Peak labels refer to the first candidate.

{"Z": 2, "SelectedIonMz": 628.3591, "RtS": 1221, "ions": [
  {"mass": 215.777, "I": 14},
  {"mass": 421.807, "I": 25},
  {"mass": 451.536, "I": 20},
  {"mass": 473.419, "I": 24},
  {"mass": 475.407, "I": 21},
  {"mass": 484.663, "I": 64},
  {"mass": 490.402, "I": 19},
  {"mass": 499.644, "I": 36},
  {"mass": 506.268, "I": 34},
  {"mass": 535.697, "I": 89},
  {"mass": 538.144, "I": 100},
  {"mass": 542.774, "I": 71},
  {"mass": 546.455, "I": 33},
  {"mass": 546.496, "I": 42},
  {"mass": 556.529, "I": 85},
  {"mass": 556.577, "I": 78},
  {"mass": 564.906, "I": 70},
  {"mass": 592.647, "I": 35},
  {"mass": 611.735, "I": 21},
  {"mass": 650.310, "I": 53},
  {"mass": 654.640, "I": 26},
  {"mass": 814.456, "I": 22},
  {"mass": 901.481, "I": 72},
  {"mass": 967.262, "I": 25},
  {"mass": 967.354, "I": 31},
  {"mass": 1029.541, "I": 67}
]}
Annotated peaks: y7 (814.456), y8 +S (901.481), y9 +Q (1029.541), y9-H2O++ (506.268)
Call: LLQSAQQQLAR
Confidence: 90%
Theoretical neutral mass: 1254.7044 Da
Backbone bonds with an ion: 3 of 10
Species: Spironucleus salmonicida

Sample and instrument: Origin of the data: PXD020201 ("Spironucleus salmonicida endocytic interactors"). Sample origin: Spironucleus salmonicida. Proteolytic enzyme: trypsin. Which instrument? Orbitrap Fusion Lumos.